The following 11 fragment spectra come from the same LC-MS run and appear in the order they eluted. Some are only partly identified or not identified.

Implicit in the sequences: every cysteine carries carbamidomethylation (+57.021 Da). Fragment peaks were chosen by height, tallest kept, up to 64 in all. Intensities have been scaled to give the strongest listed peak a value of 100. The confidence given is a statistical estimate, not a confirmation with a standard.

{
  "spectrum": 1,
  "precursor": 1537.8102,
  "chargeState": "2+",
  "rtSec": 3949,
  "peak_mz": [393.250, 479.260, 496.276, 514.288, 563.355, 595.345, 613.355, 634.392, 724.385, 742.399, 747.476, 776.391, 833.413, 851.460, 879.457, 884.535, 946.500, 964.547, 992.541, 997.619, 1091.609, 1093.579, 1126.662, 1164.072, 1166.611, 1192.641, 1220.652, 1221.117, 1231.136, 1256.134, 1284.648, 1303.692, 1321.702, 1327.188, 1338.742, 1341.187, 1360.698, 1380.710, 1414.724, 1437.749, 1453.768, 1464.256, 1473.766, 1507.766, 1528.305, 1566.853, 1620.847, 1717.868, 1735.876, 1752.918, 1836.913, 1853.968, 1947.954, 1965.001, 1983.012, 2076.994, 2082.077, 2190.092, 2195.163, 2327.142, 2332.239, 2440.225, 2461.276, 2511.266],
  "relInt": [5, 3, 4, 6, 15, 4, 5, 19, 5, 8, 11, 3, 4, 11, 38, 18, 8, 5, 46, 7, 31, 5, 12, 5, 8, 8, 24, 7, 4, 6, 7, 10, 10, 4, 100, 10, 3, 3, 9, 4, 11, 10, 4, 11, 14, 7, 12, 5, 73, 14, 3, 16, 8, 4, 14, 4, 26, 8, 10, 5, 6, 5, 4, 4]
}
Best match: VTIAEVEHIVETGELDPDEIHLAGIFVK picked at isotope +1
Posterior probability: 99%
Protein's organism: Cupriavidus necator
Neutral mass: 3073.606 Da (M+1 peak)
Peaks accounted for:
ion	m/z
y3	393.25
int VEHI	479.26
b5-H2O	496.28
b5	514.29
y5	563.36
b6-H2O	595.35
b6	613.36
y6	634.39
b7-H2O	724.39
b7	742.40
y7	747.48
a8	851.46
b8	879.46
y8	884.54
a9	964.55
b9	992.54
y9	997.62
b10	1091.61
y10	1126.66
b21^2+	1164.07
y21^2+	1166.61
b11	1220.65
y22^2+	1231.14
b23^2+	1256.13
b24^2+	1284.65
b12-H2O	1303.69
b12	1321.70
y12	1338.74
b25^2+	1341.19
y25^2+	1380.71
b26^2+	1414.72
y13	1453.77
b27^2+	1464.26
b14	1507.77
precursor-H2O^2+	1528.31
y14	1566.85
b15	1620.85
b16-H2O	1717.87
b16	1735.88
y16	1752.92
y17	1853.97
b18	1947.95
y18-H2O	1965.00
y18	1983.01
b19	2076.99
y19	2082.08
b20	2190.09
y20	2195.16
b21	2327.14
y21	2332.24
b22	2440.23
y22	2461.28
b23	2511.27

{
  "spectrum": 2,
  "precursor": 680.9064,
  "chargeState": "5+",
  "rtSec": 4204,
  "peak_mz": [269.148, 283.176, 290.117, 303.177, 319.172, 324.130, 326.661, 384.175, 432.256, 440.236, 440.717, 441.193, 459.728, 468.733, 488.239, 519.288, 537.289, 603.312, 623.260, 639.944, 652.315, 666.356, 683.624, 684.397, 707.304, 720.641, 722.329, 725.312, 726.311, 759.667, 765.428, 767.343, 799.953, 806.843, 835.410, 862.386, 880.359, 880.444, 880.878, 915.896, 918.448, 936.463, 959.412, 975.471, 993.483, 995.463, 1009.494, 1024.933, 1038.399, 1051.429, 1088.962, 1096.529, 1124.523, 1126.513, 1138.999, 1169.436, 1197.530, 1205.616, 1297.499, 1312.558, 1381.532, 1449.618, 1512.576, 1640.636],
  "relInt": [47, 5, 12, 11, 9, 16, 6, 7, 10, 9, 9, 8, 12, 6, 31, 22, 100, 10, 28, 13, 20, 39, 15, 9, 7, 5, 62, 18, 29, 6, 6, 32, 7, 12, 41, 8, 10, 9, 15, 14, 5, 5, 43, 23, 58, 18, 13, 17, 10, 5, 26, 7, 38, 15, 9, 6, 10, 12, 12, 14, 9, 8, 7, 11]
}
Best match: DAHPMAVLTGMVGAMSAFYHDAMDIDDPHQR picked at isotope +1
Posterior probability: 99%
Protein's organism: Cupriavidus necator
Neutral mass: 3399.496 Da (M+1 peak)
Peaks accounted for:
ion	m/z
y4^2+	269.15
int TGM	290.12
y2	303.18
b3	324.13
y5^2+	326.66
y6^2+	384.18
y3	440.24
y7^2+	440.72
b9-H2O^2+	459.73
b9^2+	468.73
b10-H2O^2+	488.24
y4	537.29
b6	623.26
y16^3+	639.94
y5	652.32
y17^3+	683.62
y18^3+	707.30
b7	722.33
y12^2+	725.31
y19^3+	726.31
y6	767.34
y13^2+	806.84
b8	835.41
y15^2+	915.90
b9-H2O	918.45
b9	936.46
y16^2+	959.41
b10-H2O	975.47
b10	993.48
y8	995.46
y17^2+	1024.93
y19^2+	1088.96
a11	1096.53
b11	1124.52
y10	1197.53
y11	1312.56
y12	1449.62

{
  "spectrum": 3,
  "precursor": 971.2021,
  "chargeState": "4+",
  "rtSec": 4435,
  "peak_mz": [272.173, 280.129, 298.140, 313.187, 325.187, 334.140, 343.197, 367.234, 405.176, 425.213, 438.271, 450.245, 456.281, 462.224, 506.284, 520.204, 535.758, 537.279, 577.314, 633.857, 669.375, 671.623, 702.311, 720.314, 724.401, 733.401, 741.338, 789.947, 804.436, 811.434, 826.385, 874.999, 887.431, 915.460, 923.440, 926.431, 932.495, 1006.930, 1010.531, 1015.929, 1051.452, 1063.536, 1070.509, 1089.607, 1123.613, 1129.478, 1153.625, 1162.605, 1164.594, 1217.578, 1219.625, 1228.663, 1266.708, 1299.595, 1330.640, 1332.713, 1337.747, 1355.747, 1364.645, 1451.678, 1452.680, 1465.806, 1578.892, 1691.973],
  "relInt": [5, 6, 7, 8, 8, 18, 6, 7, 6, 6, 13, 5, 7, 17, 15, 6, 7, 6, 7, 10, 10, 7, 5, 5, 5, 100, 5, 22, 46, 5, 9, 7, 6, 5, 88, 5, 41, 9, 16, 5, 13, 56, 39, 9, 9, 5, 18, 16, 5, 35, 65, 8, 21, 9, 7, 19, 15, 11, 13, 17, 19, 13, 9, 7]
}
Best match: ADFADSIDAN[+0.9840]AVHGSDAAETAAVEVSFFFPGMNVYSR picked at isotope +2
Posterior probability: 45%
Also possible: ADFADSIDANAVHGSDAAETAAVEVSFFFPGMNVYSR picked at isotope +3 (prob. 40%)
Protein's organism: Cupriavidus necator
Neutral mass: 3880.779 Da (M+2 peak)
Peaks accounted for (top candidate):
ion	m/z
b3	334.14
int TAAV	343.20
b4	405.18
y3	425.21
y8^2+	462.22
b5	520.20
y9^2+	535.76
b7-H2O	702.31
b7	720.31
y7	826.39
y8	923.44
b21-H2O^2+	1006.93
b21^2+	1015.93
b22^2+	1051.45
y9	1070.51
y10	1217.58
y11	1364.65
y12	1451.68
y12 iso1	1452.68

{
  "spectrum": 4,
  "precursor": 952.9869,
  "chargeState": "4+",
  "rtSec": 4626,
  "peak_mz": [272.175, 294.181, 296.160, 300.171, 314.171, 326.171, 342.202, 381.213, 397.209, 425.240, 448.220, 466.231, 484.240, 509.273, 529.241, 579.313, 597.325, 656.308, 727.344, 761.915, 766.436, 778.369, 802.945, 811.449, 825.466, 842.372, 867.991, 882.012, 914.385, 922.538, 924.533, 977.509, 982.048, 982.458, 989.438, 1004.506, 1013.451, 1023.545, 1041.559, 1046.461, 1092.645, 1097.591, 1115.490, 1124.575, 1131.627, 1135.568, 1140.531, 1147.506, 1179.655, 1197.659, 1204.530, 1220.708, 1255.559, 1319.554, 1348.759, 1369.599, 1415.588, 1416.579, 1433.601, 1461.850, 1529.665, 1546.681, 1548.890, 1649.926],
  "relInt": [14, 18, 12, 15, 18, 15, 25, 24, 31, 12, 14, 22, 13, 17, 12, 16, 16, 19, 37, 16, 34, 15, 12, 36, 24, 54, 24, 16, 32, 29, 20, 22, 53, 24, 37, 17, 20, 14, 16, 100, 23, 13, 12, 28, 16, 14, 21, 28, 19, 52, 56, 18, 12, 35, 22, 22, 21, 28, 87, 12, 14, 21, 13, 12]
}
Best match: EALTSLQQGLRPDIVLLDIWLNDGTGFDAM[+15.9949]QSFK picked at isotope +1
Posterior probability: 99%
Protein's organism: Cupriavidus necator
Neutral mass: 3807.918 Da (M+1 peak)
Peaks accounted for:
ion	m/z
int IW-CO	272.18
y2	294.18
b3-H2O	296.16
int IW	300.17
b3	314.17
int PDI	326.17
int LLD	342.20
y3	381.21
b4-H2O	397.21
int PDIV	425.24
b5-H2O	484.24
y4	509.27
int WLND	529.24
b6-H2O	597.33
y5	656.31
y6	727.34
b14^2+	761.92
y7-CH4SO	778.37
b15^2+	811.45
y7	842.37
b16^2+	867.99
b17^2+	924.53
b18^2+	982.05
y9-CH4SO	982.46
y8	989.44
b10-H2O	1023.55
b10	1041.56
y9	1046.46
b20^2+	1131.63
y11-CH4SO	1140.53
y10	1147.51
b11-H2O	1179.66
b11	1197.66
y11	1204.53
y12-CH4SO	1255.56
y12	1319.55
y13-CH4SO	1369.60
y13-H2O	1415.59
y13-NH3	1416.58
y13	1433.60
y14-NH3	1529.67
y14	1546.68

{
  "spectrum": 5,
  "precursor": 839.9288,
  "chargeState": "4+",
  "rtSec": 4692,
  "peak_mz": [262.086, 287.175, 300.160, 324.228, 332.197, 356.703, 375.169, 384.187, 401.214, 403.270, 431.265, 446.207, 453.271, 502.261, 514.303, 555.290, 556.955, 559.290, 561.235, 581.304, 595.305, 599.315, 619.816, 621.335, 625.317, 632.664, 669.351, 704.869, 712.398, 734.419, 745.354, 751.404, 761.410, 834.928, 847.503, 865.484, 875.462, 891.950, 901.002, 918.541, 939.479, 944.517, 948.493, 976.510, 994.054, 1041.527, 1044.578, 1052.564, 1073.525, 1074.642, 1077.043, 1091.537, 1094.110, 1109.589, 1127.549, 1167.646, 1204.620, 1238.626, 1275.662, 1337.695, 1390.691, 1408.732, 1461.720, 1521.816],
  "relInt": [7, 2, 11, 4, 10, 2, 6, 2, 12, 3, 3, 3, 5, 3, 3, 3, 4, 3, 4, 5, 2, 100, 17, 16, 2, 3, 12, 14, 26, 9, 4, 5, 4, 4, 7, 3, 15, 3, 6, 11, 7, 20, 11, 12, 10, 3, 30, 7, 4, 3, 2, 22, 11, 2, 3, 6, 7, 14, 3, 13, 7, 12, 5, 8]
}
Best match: [+26.0157]-LALEGDKGELGEVAIM[+15.9949]NLADALDTYIPTPER
Posterior probability: 25%
Neutral mass: 3355.686 Da
Peaks accounted for:
ion	m/z
int M[+15.9949]N	262.09
y5^2+	300.16
b3	324.23
y6^2+	356.70
int IM[+15.9949]N	375.17
y3-NH3	384.19
y3	401.21
int AIM[+15.9949]N	446.21
b4	453.27
y4	502.26
b11^2+	555.29
y5-H2O	581.30
y5	599.32
b12^2+	619.82
b6	625.32
b13^2+	669.35
b14^2+	704.87
y6	712.40
b15^2+	761.41
b16^2+	834.93
y7	875.46
b17^2+	891.95
b9	939.48
b18^2+	948.49
y8	976.51
b20^2+	1041.53
b10	1052.56
y9-H2O	1073.53
b21^2+	1077.04
y9	1091.54
b11	1109.59
y10	1204.62
b12	1238.63
y11	1275.66
b13	1337.70
y12	1390.69
b14	1408.73
y13	1461.72
b15	1521.82

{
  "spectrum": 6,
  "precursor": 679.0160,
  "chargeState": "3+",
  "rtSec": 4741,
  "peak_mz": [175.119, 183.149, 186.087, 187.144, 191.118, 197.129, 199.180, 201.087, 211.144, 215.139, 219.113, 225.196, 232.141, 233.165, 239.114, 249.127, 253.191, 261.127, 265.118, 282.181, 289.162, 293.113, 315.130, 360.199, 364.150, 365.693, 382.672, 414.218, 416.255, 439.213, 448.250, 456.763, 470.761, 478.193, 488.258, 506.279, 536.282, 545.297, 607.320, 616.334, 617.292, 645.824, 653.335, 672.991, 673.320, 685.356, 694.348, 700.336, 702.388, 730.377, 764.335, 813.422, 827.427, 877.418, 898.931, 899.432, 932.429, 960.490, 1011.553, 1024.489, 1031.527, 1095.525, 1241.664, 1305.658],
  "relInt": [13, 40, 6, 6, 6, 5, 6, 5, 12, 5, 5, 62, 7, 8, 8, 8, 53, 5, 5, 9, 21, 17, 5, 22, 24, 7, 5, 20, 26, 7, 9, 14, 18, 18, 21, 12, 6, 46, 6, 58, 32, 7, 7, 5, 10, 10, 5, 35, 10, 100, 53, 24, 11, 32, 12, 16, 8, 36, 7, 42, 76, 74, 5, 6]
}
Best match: [+26.0157]-LLYEANPIAFLM[+15.9949]EQAGGR
Posterior probability: 85%
Precursor mass error: +0.8 ppm
Neutral mass: 2034.026 Da
Peaks accounted for:
ion	m/z
y1	175.12
int PI-CO	183.15
int AN	186.09
int AF-CO	191.12
int EA	201.09
int PI	211.14
int AF	219.11
a2	225.20
y2	232.14
b2	253.19
int LM[+15.9949]	261.13
int YE-CO	265.12
int PIA	282.18
y3	289.16
int YE	293.11
int EAN	315.13
y4	360.20
int YEA	364.15
y7^2+	382.67
b3	416.26
y8^2+	439.21
int YEAN	478.19
y5	488.26
b4	545.30
b5	616.33
y12^2+	653.34
y7-CH4SO	700.34
b6	730.38
y7	764.34
y8-CH4SO	813.42
b7	827.43
y8	877.42
y9-CH4SO	960.49
b9	1011.55
y9	1024.49
y10-CH4SO	1031.53
y10	1095.53
y12-CH4SO	1241.66
y12	1305.66

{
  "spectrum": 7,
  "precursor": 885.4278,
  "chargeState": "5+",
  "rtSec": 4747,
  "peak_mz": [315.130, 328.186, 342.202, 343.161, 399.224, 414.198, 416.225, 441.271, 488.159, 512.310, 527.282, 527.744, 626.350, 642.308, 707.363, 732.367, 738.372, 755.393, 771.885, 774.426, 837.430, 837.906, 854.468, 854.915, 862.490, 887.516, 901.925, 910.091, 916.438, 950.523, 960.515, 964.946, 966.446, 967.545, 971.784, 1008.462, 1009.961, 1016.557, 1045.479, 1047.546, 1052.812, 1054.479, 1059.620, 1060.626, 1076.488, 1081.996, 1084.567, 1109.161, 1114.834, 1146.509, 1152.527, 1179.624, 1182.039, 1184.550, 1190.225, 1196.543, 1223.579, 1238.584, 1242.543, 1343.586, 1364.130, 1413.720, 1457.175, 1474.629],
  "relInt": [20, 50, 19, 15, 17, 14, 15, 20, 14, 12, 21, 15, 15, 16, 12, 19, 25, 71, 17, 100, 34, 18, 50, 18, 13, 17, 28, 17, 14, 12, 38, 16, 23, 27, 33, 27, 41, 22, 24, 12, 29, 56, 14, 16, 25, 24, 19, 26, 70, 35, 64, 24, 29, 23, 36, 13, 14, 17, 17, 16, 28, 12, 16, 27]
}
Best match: LDVIANEVLLDANEWGGHLAAMASEEMESFYEIPNRYPK picked at isotope +1
Posterior probability: 98%
Protein's organism: Cupriavidus necator
Neutral mass: 4422.103 Da (M+1 peak)
Peaks accounted for:
ion	m/z
int ANE	315.13
b3	328.19
int EVL	342.20
int NEV	343.16
int DVIA	399.22
int ANEV	414.20
b4	441.27
b5	512.31
b6	626.35
y11^2+	707.36
b7-NH3	738.37
b7	755.39
y12^2+	771.89
y6	774.43
b8-NH3	837.43
b8	854.47
y7	887.52
y14^2+	901.93
b9-NH3	950.52
y15^2+	966.45
b9	967.55
y25^3+	971.78
y16^2+	1009.96
y8	1016.56
y17^2+	1045.48
y27^3+	1052.81
y28^3+	1076.49
y29^3+	1114.83
y19^2+	1146.51
y30^3+	1152.53
y9	1179.62
y20^2+	1182.04
y31^3+	1190.23
y21^2+	1238.58
y24^2+	1364.13
y11	1413.72
y25^2+	1457.18

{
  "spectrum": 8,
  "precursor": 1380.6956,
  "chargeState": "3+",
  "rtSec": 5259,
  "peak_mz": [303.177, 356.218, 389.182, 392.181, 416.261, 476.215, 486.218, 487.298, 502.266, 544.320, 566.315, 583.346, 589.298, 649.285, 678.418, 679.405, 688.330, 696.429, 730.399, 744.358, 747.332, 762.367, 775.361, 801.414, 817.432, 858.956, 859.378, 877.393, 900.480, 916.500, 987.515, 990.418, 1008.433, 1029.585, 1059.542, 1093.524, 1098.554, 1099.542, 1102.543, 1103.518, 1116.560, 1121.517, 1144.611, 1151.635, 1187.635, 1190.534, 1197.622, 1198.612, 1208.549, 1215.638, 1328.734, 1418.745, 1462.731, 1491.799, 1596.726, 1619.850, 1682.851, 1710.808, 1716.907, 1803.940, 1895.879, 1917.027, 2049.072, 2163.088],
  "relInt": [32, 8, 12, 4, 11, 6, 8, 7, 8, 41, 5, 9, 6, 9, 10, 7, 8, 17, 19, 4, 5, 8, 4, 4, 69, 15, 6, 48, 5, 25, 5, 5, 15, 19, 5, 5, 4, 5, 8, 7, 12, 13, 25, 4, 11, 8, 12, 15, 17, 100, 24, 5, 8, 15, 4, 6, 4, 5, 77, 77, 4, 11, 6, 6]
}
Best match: ELLLNISEM[+15.9949]GVPTGTEYLDMISPQYIADLVSWGAIGAR picked at isotope +1
Posterior probability: 99%
Neutral mass: 4139.065 Da (M+1 peak)
Peaks accounted for:
ion	m/z
y3	303.18
b3	356.22
int PQY	389.18
int YLD	392.18
y4	416.26
int SPQY	476.22
int PTGTE	486.22
y5	487.30
int PQYI	502.27
y6	544.32
b5-NH3	566.32
b5	583.35
int PTGTEY	649.29
b6-H2O	678.42
b6-NH3	679.41
int PQYIAD	688.33
b6	696.43
y7	730.40
y8	817.43
y16^2+	858.96
y9	916.50
y10	1029.59
b9	1059.54
b10-H2O	1098.55
b10-NH3	1099.54
b10	1116.56
y11	1144.61
b11-CH4SO	1151.64
a11	1187.64
b11-H2O	1197.62
b11-NH3	1198.61
b11	1215.64
y13	1328.73
y27^2+	1462.73
y14	1491.80
y15	1619.85
y16	1716.91
y17	1803.94
y18	1917.03
y20	2163.09

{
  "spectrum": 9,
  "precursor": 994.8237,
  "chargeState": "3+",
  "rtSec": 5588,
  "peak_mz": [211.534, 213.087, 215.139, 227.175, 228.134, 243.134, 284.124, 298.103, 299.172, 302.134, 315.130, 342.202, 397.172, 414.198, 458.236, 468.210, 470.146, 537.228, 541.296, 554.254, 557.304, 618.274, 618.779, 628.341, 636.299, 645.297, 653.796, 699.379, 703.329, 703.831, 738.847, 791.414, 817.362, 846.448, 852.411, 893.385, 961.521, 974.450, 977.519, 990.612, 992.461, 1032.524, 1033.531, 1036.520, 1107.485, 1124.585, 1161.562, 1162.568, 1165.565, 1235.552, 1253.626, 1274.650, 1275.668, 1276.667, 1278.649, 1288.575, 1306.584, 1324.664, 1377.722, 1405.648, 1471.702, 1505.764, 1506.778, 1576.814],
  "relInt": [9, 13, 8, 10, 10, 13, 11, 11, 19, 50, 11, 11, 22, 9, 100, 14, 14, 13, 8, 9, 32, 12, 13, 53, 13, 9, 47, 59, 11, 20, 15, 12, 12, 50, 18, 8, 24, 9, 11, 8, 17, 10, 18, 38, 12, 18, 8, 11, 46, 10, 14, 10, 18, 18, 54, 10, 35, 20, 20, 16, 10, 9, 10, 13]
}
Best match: ANEVASVIEQIQ[+0.9840]N[+0.9840]LM[+15.9949]AEYGLTVEDVTK
Posterior probability: 40%
Also possible: ANEVASVIEQ[+0.9840]IQN[+0.9840]LM[+15.9949]AEYGLTVEDVTK (prob. 35%)
Neutral mass: 2981.449 Da
Peaks accounted for (top candidate):
ion	m/z
b3-NH3	298.10
b3	315.13
b4-NH3	397.17
b4	414.20
b5-NH3	468.21
b6-H2O	554.25
y7	791.41
y9	961.52
y10	1124.59
y11	1253.63
y12	1324.66
y13	1471.70

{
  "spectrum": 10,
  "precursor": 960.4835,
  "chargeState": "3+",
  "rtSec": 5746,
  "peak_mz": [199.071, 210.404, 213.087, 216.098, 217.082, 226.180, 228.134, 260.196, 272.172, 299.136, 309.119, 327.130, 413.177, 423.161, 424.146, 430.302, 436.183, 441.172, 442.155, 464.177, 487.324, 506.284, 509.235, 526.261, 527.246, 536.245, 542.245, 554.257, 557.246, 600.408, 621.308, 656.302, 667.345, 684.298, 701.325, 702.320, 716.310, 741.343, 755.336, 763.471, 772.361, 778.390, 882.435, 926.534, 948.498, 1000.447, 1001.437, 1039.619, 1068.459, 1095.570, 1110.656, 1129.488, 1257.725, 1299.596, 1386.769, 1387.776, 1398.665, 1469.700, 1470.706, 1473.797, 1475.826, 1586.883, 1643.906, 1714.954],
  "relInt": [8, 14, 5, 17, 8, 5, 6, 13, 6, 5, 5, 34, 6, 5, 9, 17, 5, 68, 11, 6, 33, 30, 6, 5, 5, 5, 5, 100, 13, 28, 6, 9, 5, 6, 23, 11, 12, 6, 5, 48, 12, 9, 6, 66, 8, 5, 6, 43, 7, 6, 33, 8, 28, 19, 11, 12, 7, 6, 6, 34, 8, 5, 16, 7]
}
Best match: not identified
Neutral mass: 2878.429 Da

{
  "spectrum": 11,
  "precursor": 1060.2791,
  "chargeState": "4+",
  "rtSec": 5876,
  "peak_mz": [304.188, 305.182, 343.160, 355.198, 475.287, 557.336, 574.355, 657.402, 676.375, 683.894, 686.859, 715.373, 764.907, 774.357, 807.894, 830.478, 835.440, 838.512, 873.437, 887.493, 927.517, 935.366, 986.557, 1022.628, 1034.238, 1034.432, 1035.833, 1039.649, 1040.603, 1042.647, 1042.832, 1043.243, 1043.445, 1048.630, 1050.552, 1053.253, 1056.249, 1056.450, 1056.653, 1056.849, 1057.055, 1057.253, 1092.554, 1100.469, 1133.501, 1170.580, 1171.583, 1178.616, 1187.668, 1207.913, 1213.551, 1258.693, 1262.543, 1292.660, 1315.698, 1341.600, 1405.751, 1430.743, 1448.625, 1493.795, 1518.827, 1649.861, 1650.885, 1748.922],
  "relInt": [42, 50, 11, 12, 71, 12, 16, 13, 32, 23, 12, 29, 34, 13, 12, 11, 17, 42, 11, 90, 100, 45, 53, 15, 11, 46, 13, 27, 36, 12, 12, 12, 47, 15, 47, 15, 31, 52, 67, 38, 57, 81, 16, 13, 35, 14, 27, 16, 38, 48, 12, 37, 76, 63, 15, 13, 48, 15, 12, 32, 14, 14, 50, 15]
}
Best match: VTDEETMEVVEWVLGGEVQQDIVMLINQYGGQAVGLTGK picked at isotope +3
Posterior probability: 90%
Protein's organism: Cupriavidus necator
Neutral mass: 4237.087 Da (M+3 peak)
Peaks accounted for:
ion	m/z
y3	305.18
int GGEV	343.16
y5	475.29
y6	574.36
y9	830.48
y10	887.49
b8	935.37
b9	1034.43
y11	1050.55
b10	1133.50
y12	1178.62
b11	1262.54
y13	1292.66
y14	1405.75
b12	1448.63
y15	1518.83
y16	1649.86
y17	1748.92

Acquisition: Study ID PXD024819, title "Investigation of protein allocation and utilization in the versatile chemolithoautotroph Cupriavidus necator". The sample originates from Cupriavidus necator H16. Conditions of this sample: strain: H16 (DSM 428); genome: GCA_000009285.2; material: whole cells; setting: chemostat steady state; medium: minimal medium, ammonium limitation (fructose carbon source); dilution rate: 0.20 per hour. Digestion enzyme: trypsin. Mass spectrometer Q Exactive HF, fragmentation HCD.